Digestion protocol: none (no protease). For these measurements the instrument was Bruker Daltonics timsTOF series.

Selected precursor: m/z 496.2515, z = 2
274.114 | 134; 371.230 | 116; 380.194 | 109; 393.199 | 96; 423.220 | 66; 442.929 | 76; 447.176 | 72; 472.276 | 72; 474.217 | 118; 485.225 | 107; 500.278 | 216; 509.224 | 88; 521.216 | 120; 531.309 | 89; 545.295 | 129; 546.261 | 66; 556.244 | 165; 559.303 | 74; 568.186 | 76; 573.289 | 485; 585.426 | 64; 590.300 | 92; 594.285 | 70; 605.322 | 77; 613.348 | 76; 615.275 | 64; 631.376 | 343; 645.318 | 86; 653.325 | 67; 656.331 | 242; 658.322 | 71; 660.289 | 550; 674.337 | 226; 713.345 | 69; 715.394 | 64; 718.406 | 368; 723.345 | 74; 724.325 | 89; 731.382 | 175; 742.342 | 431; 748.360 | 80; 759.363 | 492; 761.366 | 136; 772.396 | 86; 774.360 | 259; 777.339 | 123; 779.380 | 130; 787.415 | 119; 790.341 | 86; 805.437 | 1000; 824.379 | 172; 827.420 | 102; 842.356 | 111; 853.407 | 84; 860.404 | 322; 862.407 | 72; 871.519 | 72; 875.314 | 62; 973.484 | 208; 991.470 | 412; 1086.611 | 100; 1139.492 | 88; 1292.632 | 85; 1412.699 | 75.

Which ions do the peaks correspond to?
y6	631.376
y7	718.406
y8	805.437
b6	546.261
b7	660.289
b8	759.363
b8²⁺	380.194
b9	860.404
y6-H2O	613.348
y8-H2O	787.415
b8-NH3	742.342

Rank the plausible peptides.
GESSGKNVTL
Conf.: 99%